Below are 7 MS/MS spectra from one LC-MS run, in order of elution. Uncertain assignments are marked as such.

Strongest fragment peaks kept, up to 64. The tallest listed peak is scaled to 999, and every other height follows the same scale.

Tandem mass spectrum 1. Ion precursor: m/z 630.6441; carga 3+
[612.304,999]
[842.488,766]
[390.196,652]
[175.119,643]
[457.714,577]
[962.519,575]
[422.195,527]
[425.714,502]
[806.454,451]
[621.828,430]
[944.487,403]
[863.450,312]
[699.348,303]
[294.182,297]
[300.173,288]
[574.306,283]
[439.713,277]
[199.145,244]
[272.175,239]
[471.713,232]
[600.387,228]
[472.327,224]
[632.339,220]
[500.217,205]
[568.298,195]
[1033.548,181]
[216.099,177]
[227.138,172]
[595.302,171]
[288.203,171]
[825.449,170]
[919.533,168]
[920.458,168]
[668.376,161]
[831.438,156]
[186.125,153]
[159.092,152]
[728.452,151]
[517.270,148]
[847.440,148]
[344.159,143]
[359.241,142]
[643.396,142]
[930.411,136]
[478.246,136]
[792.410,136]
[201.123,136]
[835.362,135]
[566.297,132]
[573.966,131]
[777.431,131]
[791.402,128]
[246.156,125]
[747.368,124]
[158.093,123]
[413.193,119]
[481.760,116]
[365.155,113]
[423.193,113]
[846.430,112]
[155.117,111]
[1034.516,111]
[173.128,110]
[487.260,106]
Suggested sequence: FLKDENVLAC(cam)PDNTPR with an M+1 precursor
Est. probability: 75%
Annotated peaks:
175.119	y1
699.348	y6
272.175	y2
186.125	b3-H2O 2+
847.440	b7 iso1
930.411	y8
747.368	b6
158.093	y1-NH3
846.430	b7
487.260	y4

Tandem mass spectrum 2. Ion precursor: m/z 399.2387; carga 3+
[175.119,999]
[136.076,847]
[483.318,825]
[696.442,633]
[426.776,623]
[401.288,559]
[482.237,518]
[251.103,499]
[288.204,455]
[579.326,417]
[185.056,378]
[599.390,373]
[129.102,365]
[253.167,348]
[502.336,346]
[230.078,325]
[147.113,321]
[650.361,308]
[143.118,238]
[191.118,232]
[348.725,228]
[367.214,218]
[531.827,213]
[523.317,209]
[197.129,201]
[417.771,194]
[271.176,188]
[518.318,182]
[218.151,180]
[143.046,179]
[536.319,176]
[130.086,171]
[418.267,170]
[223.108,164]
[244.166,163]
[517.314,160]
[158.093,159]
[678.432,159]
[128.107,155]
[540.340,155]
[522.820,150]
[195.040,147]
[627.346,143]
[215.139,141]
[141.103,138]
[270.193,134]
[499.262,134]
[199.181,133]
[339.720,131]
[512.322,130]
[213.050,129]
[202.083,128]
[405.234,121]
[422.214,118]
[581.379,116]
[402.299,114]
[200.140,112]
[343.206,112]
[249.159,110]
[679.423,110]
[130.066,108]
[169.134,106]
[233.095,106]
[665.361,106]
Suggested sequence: DNIRPPTLLR with an M+1 precursor
Est. probability: 99%
Annotated peaks:
175.119	y1
483.318	y8 2+
696.442	y6
426.776	y7 2+
401.288	y3
482.237	b4-NH3
288.204	y2
599.390	y5
502.336	y4
230.078	b2
348.725	y6 2+
531.827	y9-NH3 2+
197.129	int. TL-H2O
417.771	y7-H2O 2+
271.176	y2-NH3
158.093	y1-NH3
678.432	y6-H2O
540.340	y9 2+
215.139	int. TL
270.193	y2-H2O
499.262	b4
339.720	y6-H2O 2+
213.050	b2-NH3
202.083	a2
581.379	y5-H2O

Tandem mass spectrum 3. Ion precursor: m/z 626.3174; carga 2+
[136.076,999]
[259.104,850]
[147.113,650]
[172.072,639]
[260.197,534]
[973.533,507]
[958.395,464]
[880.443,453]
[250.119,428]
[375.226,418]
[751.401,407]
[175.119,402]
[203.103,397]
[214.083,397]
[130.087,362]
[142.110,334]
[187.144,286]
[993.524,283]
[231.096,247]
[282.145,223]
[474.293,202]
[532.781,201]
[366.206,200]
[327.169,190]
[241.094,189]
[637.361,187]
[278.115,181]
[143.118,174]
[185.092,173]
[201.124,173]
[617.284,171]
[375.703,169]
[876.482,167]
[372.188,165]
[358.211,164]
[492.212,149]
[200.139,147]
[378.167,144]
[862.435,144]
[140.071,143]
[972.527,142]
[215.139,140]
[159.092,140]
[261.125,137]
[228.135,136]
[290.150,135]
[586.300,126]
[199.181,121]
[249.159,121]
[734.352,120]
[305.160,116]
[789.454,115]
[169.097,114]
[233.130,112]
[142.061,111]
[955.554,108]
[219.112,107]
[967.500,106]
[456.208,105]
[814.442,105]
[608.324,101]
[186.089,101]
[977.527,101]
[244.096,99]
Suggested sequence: (cam)-SNLENYVDIK
Est. probability: 75%
Annotated peaks:
136.076	imm. Y
259.104	b2
147.113	y1
260.197	y2
880.443	y7
375.226	y3
751.401	y6
130.087	y1-NH3
993.524	y8
474.293	y4
241.094	b2-H2O
637.361	y5
372.188	b3
492.212	int. NYVD
378.167	int. YVD
862.435	y7-H2O

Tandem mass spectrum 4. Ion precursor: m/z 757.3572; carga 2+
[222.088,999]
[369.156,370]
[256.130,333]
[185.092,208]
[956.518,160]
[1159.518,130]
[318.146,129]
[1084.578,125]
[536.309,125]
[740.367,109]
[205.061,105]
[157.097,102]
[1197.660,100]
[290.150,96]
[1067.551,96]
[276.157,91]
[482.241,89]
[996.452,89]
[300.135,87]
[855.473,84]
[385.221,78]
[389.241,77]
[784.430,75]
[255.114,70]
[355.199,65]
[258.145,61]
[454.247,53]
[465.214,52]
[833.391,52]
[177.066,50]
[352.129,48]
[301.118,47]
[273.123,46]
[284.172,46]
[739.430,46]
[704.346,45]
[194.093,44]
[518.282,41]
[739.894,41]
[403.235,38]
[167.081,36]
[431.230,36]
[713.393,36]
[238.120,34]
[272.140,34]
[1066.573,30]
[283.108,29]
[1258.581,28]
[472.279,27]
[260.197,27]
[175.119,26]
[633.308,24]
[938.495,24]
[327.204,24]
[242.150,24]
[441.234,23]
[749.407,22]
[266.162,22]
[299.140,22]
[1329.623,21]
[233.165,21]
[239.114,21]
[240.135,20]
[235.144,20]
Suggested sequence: (ac)-AAAVYYEADEELK
Est. probability: 80%
Annotated peaks:
256.130	b3
185.092	b2
1159.518	y9
157.097	a2
996.452	y8
389.241	y3
355.199	b4
833.391	y7
704.346	y6
518.282	y4
167.081	b2-H2O
238.120	b3-H2O
1258.581	y10
260.197	y2
633.308	y5
327.204	a4
242.150	int. AAV
1329.623	y11

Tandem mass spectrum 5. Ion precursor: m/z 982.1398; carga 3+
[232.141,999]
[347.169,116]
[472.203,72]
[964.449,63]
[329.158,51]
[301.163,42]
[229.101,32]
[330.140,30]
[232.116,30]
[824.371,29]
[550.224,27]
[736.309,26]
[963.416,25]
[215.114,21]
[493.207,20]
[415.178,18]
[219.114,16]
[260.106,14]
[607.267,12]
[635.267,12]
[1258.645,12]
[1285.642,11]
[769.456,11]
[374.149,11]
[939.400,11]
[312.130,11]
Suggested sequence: C(cam)VNPC(cam)TTLKPC(cam)ANPATC(cam)EVSPTLPVR with an M+2 precursor
Est. probability: 50%
Runners-up: C(cam)VNPC(cam)TTLKPC(cam)AN(deam)PATC(cam)EVSPTLPVR with an M+1 precursor, probability 5%
Deamidation and a 13C precursor both add about 1 Da.
Annotated peaks for the leading candidate:
232.116	a2
260.106	b2
1258.645	y11
769.456	y7
374.149	b3

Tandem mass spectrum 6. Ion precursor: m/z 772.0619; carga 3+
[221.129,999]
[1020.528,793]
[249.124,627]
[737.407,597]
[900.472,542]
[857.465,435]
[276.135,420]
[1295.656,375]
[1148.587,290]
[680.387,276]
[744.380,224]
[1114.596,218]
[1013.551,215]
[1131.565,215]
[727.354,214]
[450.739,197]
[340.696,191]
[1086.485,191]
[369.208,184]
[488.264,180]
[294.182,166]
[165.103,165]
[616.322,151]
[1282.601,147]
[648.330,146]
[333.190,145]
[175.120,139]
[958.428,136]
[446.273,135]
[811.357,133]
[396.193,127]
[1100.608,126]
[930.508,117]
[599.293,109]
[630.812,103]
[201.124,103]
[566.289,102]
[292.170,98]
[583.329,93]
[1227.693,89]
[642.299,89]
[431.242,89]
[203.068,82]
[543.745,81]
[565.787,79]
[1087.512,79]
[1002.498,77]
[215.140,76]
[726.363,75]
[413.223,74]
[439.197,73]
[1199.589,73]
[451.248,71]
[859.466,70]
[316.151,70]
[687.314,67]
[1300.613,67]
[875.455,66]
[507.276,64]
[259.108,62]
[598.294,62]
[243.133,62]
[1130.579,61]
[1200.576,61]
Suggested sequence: SDLETHQFQLTLYGPHISAR with an M+1 precursor
Est. probability: 99%
Annotated peaks:
737.407	y7
900.472	y8
680.387	y6
1114.596	y10
1013.551	y9
450.739	y8 2+
340.696	y6 2+
1086.485	b9
369.208	y7 2+
1282.601	b11-H2O
333.190	y3
175.120	y1
958.428	b8
446.273	y4
811.357	b7
292.170	y5 2+
583.329	y5
1227.693	y11
642.299	b11-NH3 2+
203.068	b2
543.745	b9 2+
1199.589	b10
316.151	b3
1300.613	b11
875.455	y15-H2O 2+
507.276	y9 2+

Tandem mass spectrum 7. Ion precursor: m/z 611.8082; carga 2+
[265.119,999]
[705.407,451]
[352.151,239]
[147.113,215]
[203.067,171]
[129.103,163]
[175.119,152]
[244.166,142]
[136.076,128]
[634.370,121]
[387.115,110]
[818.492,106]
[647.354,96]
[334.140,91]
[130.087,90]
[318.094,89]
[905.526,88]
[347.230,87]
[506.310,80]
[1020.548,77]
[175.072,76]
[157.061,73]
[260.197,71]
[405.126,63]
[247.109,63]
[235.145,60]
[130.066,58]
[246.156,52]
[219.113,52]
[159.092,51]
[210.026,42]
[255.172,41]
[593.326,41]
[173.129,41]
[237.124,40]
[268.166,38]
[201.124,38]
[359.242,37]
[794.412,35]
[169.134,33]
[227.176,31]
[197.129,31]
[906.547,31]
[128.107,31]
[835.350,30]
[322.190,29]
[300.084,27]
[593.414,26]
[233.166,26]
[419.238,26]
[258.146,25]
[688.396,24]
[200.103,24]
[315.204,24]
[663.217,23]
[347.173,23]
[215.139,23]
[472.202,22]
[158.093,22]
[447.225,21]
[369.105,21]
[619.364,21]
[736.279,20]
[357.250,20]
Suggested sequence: SDDSIAQFLAR
Est. probability: 99%
Annotated peaks:
705.407	y6
203.067	b2
175.119	y1
634.370	y5
387.115	b4-H2O
818.492	y7
318.094	b3
905.526	y8
506.310	y4
1020.548	y9
175.072	a2
405.126	b4
246.156	y2
359.242	y3
300.084	b3-H2O
347.173	int. AQF
158.093	y1-NH3

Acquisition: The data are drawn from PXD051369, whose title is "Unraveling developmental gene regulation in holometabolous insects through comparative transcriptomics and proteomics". The sample was prepared from Bombyx mori. Sample conditions: material: whole animal; time: pupa, day 3 post-pupation; stage: pupa. Digestion: trypsin. Peptides were fragmented with HCD and the spectra were recorded on Orbitrap Exploris 480.